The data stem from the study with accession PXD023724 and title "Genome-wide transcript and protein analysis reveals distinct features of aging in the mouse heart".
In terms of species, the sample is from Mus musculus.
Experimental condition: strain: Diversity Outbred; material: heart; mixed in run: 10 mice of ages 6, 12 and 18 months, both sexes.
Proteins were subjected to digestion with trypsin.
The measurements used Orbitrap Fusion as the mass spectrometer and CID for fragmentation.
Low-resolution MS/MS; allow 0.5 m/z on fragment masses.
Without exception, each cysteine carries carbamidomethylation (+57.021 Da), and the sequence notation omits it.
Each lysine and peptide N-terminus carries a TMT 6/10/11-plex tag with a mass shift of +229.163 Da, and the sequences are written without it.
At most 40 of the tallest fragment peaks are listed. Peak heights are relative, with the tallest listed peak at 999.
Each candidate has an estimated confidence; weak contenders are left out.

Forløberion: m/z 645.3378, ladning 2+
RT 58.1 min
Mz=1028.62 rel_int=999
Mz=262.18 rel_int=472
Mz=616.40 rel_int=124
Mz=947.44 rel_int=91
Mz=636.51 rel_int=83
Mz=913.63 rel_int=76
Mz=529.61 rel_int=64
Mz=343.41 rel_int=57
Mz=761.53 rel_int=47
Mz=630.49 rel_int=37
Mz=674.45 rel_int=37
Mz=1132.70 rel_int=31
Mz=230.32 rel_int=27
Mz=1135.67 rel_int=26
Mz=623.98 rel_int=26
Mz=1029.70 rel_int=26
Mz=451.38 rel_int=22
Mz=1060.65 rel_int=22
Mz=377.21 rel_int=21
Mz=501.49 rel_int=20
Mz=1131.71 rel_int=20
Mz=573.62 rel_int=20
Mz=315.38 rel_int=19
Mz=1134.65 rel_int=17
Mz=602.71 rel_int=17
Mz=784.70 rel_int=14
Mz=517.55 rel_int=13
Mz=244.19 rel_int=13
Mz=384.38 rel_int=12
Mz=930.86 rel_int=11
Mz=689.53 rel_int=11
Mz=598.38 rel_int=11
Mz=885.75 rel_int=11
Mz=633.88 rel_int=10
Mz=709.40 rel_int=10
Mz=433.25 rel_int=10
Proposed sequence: LWSPAEDSR
ID confidence: very strong
Mods: only the fixed ones; Mass error: -0.3 ppm; Backbone bonds with an ion: 5 of 8; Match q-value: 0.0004; From protein: ADAMTS-like 5 (Adamtsl5, D3Z689); Position in protein: 467-475; Protein's organism: Mus musculus; Order not fixed by the main ion series: P4-E6, S8-R9
Assigned peaks: y2 = 262.18, b1 = 343.41, y3 = 377.21, a2 = 501.49, b2 = 529.61, b3 = 616.40, precursor-H2O++ = 636.51, y6 = 674.45, y7 = 761.53, b6 = 913.63, y8 = 947.44, b7 = 1028.62, b7 M+1 = 1029.70